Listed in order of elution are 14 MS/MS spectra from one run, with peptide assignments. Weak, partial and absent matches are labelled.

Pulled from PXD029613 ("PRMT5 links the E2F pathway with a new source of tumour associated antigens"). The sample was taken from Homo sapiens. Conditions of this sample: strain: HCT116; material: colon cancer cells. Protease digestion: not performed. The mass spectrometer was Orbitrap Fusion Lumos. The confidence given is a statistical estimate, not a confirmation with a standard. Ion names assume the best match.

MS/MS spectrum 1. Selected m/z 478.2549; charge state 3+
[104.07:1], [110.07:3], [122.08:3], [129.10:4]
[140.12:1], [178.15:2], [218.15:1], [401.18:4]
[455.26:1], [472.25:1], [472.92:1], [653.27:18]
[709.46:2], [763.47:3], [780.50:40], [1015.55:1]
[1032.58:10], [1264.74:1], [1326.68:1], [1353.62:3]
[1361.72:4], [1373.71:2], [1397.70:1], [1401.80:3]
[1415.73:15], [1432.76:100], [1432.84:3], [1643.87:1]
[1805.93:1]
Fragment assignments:
110.07: H immonium
401.18: b3
472.25: parent-H2O 3+
653.27: b5
763.47: y6-NH3
780.50: y6
1015.55: y8-NH3
1032.58: y8
1326.68: b10-NH3
1432.76: parent
Call: REDHDKRRHLA
Match probability: 0.60
Not ruled out: something unlisted (confidence 0.40)

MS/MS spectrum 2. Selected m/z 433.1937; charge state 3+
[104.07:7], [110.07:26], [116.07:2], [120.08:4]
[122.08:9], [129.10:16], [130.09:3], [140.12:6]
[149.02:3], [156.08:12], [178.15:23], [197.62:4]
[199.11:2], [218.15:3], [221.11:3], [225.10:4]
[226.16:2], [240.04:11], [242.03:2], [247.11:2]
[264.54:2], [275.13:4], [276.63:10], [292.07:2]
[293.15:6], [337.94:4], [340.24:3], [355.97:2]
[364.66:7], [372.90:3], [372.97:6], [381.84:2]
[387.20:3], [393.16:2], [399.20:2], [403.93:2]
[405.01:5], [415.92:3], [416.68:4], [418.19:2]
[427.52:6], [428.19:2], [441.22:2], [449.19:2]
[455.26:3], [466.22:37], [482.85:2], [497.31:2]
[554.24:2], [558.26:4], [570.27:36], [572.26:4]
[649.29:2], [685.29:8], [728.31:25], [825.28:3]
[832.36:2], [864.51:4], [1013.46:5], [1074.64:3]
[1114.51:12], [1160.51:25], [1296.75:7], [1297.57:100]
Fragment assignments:
110.07: H immonium
120.08: F immonium
156.08: y1
221.11: y3 2+
225.10: b4-NH3 2+
276.63: y4-H2O 2+
364.66: b6 2+
416.68: y6 2+
427.52: parent-NH3 3+
441.22: y3
449.19: b4-NH3
466.22: b4
570.27: y4
685.29: y5
728.31: b6
832.36: y6
1013.46: b8
1160.51: y9
1297.57: parent
Call: HRGDFDEREH
Match probability: 0.99
Chemical formula: C53H76N20O19
Residues whose order the peaks leave open: R2-D4

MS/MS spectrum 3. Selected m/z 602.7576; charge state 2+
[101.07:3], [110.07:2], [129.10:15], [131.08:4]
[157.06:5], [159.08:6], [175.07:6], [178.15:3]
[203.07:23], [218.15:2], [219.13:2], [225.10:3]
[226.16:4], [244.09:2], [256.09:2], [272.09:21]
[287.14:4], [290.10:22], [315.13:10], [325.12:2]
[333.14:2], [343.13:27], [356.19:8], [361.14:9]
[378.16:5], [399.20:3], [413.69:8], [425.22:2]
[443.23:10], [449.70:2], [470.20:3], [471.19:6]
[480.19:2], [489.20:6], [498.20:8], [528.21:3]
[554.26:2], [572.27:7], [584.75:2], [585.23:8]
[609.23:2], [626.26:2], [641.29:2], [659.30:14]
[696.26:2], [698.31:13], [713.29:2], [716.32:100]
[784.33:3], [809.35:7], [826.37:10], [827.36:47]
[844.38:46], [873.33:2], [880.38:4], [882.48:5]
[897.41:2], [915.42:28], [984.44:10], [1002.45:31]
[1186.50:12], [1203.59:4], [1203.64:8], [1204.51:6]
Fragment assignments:
101.07: Q immonium
110.07: H immonium
131.08: int SA-CO
159.08: int SA
175.07: a2
203.07: b2
219.13: y2
225.10: int SH
272.09: b3-H2O
287.14: int SAQ
290.10: b3
333.14: a4
343.13: b4-H2O
356.19: y3
361.14: b4
413.69: y8-H2O 2+
425.22: y4-H2O
443.23: y4
449.70: y9-NH3 2+
471.19: b5-H2O
489.20: b5
528.21: b6-H2O
554.26: y5-H2O
572.27: y5
641.29: y6-H2O
659.30: y6
698.31: y7-H2O
716.32: y7
826.37: y8-H2O
827.36: y8-NH3
844.38: y8
897.41: y9-H2O
915.42: y9
984.44: y10-H2O
1002.45: y10
1204.51: parent
Call: SDSAQGSESHSL
Match probability: 0.99
Chemical formula: C46H73N15O23
Residues whose order the peaks leave open: S1-D2, S11-L12

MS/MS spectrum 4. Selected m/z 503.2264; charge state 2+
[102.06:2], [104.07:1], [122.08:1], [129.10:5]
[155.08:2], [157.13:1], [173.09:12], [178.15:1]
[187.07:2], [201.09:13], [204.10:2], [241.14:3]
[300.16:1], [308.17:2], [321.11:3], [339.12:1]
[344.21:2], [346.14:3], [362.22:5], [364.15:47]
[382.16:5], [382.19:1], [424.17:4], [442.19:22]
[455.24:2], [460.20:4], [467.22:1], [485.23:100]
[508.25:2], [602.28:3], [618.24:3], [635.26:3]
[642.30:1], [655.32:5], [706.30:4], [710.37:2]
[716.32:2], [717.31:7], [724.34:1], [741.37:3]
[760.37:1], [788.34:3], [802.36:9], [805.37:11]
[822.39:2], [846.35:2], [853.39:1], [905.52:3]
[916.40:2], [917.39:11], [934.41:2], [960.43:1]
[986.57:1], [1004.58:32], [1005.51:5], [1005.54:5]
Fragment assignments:
102.06: E immonium
173.09: a2
187.07: y2-NH3
201.09: b2
204.10: y2
300.16: b3
308.17: int VAH
455.24: int VAHF
508.25: b5
618.24: y5-NH3
635.26: y5
642.30: y6-CH4SO
655.32: b6
706.30: y6
741.37: y7-CH4SO
788.34: y7-NH3
802.36: b7
805.37: y7
916.40: b8
917.39: y8-NH3
934.41: y8
Call: AEVAHFM(ox)NA
Match probability: 0.99
Chemical formula: C43H64N12O14S
Residues whose order the peaks leave open: none

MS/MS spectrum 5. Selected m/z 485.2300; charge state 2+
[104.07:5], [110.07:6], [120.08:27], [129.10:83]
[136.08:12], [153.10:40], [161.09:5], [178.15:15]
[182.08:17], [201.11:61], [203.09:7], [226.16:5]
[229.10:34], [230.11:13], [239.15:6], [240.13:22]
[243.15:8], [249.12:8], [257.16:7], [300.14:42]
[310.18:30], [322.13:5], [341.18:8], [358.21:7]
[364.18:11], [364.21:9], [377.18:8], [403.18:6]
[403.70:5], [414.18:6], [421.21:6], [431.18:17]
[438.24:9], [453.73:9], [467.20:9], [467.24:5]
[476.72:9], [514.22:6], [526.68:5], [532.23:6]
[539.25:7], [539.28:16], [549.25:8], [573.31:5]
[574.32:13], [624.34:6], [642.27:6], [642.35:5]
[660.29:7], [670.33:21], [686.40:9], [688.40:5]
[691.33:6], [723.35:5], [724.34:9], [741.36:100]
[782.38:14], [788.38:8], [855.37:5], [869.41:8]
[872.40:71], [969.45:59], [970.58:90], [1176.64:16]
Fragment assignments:
136.08: Y immonium
182.08: y1
201.11: a2
203.09: int MA
229.10: b2
230.11: int TQ
257.16: int QK
300.14: b3
310.18: y2
358.21: int TQK
403.18: a4
421.21: y3-NH3
431.18: b4
438.24: y3
476.72: parent-NH3 2+
514.22: b5-H2O
532.23: b5
539.28: y4
642.27: b6-H2O
660.29: b6
670.33: y5
723.35: y6-H2O
724.34: y6-NH3
741.36: y6
788.38: b7
855.37: y7-NH3
872.40: y7
969.45: parent
Call: PMAMTQKY
Match probability: 0.99
Chemical formula: C42H68N10O12S2
Residues whose order the peaks leave open: none
Probably co-isolated: TSDKPLM(ox)Y (2+, m/z 485.73): y4 539.25, b6 642.35, y6 782.38, y7 869.41

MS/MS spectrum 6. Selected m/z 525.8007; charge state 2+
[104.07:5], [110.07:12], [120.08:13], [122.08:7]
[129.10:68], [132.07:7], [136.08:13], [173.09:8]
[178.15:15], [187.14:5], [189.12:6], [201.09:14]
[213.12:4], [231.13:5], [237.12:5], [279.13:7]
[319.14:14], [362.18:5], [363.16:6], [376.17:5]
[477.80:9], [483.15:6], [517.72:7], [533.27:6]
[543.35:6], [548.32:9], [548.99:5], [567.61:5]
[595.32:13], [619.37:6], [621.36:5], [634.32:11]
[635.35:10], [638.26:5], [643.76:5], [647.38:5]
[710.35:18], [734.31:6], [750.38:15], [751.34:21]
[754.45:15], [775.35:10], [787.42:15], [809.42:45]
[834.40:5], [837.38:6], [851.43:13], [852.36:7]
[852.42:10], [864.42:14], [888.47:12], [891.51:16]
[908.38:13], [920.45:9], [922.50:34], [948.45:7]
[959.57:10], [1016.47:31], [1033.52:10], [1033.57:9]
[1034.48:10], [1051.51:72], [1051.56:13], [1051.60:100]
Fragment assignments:
136.08: Y immonium
595.32: y5
710.35: y6
809.42: y7
922.50: y8
Call: KLVDYARSV
Match probability: 0.90
Chemical formula: C47H79N13O14
Residues whose order the peaks leave open: Y5-V9

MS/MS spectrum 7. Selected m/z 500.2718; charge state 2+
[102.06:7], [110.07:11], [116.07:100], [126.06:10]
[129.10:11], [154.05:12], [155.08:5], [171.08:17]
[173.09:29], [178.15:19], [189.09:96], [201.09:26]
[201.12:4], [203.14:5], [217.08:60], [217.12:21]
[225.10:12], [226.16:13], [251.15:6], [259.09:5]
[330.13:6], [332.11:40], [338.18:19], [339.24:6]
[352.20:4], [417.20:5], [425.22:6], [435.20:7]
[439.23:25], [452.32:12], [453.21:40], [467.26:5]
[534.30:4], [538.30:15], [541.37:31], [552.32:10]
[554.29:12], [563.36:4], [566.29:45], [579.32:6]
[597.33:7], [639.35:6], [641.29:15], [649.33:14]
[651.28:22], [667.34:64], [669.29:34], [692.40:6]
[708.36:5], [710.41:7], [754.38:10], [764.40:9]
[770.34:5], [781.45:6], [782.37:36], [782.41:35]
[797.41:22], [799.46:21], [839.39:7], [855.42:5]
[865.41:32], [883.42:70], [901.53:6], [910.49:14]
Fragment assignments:
102.06: E immonium
173.09: a2
201.09: b2
203.14: y2
330.13: b3
541.37: y5
781.45: y7-H2O
797.41: b7
799.46: y7
910.49: b8
Call: AEEEPKLLA
Match probability: 0.90
Chemical formula: C44H74N10O16
Residues whose order the peaks leave open: A1-E2, P5-L7
Probably co-isolated: SEDISHITP (2+, m/z 499.74): y1 116.07, b2 217.08, y2 217.12, b3 332.11, y4 467.26, y5 554.29, b6 669.29, b7 782.37, y7 782.41, b8 883.42

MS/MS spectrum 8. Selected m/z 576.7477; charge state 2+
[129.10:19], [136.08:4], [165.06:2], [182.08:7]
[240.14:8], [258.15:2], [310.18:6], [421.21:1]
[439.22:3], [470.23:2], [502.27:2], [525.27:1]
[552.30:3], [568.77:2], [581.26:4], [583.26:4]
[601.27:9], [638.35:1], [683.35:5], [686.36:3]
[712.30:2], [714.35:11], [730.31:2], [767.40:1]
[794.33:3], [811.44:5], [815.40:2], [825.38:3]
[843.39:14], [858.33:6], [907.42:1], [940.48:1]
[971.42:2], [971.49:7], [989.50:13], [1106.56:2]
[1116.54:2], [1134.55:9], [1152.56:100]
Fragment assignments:
136.08: Y immonium
182.08: y1
794.33: b7-CH4SO
858.33: b7
907.42: b8-CH4SO
971.42: b8
Call: M(ox)LDSHEELY
Match probability: 0.65
Not ruled out: KEYNTGYDY (confidence 0.15); something unlisted (confidence 0.20)
More than one sequence is compatible with the scan.

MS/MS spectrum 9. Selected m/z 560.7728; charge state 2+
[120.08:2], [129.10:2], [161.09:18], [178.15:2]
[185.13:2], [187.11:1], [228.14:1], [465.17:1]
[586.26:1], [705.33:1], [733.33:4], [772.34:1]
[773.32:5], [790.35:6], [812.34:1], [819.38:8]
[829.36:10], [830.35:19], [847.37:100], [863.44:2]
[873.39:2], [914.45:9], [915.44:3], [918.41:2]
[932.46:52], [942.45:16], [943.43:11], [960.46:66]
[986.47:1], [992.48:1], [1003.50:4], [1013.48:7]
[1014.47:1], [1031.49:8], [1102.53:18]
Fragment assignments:
120.08: F immonium
161.09: y2
185.13: int LA
228.14: int GGL
586.26: b5
705.33: a6
733.33: b6
772.34: b7-H2O
773.32: b7-NH3
790.35: b7
819.38: a8
829.36: b8-H2O
830.35: b8-NH3
847.37: b8
863.44: y9
932.46: a9
942.45: b9-H2O
943.43: b9-NH3
960.46: b9
992.48: y10
1003.50: a10
1013.48: b10-H2O
1014.47: b10-NH3
1031.49: b10
Call: QERDGFGGLAA
Match probability: 0.99
Chemical formula: C47H73N15O17
Residues whose order the peaks leave open: R3-G5

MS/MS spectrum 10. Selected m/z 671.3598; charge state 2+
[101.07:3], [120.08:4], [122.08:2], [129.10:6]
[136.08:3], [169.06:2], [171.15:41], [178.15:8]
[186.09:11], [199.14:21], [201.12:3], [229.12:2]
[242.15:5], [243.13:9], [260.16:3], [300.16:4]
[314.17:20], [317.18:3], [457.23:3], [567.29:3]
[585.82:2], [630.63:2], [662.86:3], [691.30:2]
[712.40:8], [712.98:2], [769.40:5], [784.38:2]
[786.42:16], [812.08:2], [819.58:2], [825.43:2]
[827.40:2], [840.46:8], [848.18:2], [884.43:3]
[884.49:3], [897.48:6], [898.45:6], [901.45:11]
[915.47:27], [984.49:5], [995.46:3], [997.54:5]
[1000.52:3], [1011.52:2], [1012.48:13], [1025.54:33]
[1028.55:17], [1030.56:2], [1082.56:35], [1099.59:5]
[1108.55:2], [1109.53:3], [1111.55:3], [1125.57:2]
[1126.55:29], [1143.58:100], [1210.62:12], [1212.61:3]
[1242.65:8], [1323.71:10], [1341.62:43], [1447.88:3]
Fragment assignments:
101.07: Q immonium
171.15: a2
186.09: int QG
199.14: b2
201.12: int DL-CO
229.12: int DL
242.15: y2-H2O
243.13: y2-NH3
260.16: y2
300.16: y3-NH3
314.17: b3
317.18: y3
457.23: int VDLE
712.40: b6
769.40: y7-NH3
786.42: y7
840.46: b7
897.48: b8
898.45: y8-NH3
915.47: y8
997.54: a9
1011.52: y9-NH3
1025.54: b9
1028.55: y9
1082.56: b10
1125.57: y10-H2O
1126.55: y10-NH3
1143.58: y10
1210.62: b11
1242.65: y11
Call: VVDLERQGQGQL
Match probability: 0.99
Chemical formula: C56H96N18O20
Residues whose order the peaks leave open: none

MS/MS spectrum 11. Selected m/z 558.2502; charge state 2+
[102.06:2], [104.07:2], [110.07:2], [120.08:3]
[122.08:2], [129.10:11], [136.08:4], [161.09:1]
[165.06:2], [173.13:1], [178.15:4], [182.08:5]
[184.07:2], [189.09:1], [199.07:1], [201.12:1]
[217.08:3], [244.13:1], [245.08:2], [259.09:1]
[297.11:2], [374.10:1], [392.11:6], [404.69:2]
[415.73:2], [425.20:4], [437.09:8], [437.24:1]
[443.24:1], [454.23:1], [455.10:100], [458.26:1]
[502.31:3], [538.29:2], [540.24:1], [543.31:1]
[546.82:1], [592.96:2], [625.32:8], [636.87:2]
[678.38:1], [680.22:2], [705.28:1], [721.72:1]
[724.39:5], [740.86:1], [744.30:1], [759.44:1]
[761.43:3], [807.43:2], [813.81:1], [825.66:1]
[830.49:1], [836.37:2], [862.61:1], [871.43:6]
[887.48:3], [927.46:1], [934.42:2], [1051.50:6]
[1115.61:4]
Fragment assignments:
102.06: E immonium
136.08: Y immonium
182.08: y1
217.08: a2
245.08: b2
297.11: y2
374.10: b3-H2O
392.11: b3
425.20: y3
538.29: y4
625.32: y5
724.39: y6
807.43: y7-CH4SO
871.43: y7
934.42: b8
Call: DEM(ox)VSLKDY
Match probability: 0.99
Chemical formula: C47H74N10O19S
Residues whose order the peaks leave open: D1-E2

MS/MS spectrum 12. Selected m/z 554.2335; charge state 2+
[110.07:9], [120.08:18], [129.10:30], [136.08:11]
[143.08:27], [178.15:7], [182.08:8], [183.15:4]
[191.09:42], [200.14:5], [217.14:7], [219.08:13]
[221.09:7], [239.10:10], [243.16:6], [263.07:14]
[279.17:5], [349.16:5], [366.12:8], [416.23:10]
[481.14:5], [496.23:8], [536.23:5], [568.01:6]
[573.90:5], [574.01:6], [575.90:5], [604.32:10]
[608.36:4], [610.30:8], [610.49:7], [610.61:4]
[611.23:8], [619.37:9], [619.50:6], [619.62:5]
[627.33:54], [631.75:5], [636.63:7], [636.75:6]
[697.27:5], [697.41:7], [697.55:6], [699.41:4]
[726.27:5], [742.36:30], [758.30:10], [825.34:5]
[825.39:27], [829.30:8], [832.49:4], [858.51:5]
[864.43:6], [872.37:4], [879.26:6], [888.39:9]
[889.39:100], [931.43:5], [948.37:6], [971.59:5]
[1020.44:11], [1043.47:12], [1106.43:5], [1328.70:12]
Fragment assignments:
110.07: H immonium
120.08: F immonium
191.09: a2
219.08: b2
263.07: int M(ox)D
279.17: y2
349.16: int PNH
366.12: b3
416.23: y3
481.14: b4
496.23: int PNHF
610.30: y5-NH3
627.33: y5
742.36: y6
825.39: y7-CH4SO
829.30: b7
872.37: y7-NH3
889.39: y7
1020.44: y8
Call: SMM(ox)DPNHFL
Match probability: 0.99
Chemical formula: C47H70N12O15S2
Residues whose order the peaks leave open: P5-N6, F8-L9

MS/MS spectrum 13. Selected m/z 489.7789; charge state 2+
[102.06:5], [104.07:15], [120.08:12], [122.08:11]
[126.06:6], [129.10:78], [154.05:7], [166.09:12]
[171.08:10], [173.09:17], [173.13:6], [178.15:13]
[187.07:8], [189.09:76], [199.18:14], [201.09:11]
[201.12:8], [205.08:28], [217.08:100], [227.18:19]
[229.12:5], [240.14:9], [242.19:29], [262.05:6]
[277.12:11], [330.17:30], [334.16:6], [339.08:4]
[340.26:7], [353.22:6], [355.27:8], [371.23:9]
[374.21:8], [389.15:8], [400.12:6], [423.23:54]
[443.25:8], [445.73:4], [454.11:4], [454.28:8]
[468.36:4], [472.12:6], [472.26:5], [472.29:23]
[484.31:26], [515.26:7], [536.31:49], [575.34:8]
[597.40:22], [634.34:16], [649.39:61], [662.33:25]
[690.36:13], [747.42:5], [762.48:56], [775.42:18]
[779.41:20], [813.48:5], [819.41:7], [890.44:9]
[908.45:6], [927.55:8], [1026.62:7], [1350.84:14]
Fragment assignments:
102.06: E immonium
120.08: F immonium
166.09: y1
189.09: a2
199.18: int IL-CO
217.08: b2
227.18: int IL
242.19: int LK
277.12: y2-H2O
330.17: b3
340.26: int ILL
353.22: int LKE-H2O
355.27: int LLK
371.23: int LKE
423.23: y3
443.25: b4
468.36: int ILLK
484.31: int LLKE
536.31: y4
649.39: y5
762.48: y6
813.48: b7
Call: SEILLKEF
Match probability: 0.99
Chemical formula: C46H75N9O14
Residues whose order the peaks leave open: S1-E2, K6-E7

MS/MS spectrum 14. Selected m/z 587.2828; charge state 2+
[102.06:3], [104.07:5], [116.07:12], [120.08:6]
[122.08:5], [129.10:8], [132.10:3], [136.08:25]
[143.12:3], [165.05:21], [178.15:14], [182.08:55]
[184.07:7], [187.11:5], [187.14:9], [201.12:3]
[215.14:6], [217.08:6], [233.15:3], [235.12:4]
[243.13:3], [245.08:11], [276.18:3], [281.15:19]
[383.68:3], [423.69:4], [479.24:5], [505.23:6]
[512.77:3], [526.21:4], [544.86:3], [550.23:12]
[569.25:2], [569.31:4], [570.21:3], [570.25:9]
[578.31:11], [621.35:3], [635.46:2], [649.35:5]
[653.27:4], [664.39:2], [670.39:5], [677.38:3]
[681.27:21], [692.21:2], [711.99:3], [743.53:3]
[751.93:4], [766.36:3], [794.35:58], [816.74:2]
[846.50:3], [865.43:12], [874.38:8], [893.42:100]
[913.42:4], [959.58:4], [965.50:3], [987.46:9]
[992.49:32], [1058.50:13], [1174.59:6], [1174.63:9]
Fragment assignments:
102.06: E immonium
136.08: Y immonium
182.08: y1
217.08: a2
235.12: int PH
245.08: b2
281.15: y2
479.24: int PHML
550.23: b5
578.31: int PHMLV
653.27: a6
677.38: int PHMLVV
681.27: b6
766.36: a7
794.35: b7
865.43: a8
893.42: b8
992.49: b9
Call: DEAPHMLVVY
Match probability: 0.99
Chemical formula: C53H80N12O16S
Residues whose order the peaks leave open: D1-E2, A3-H5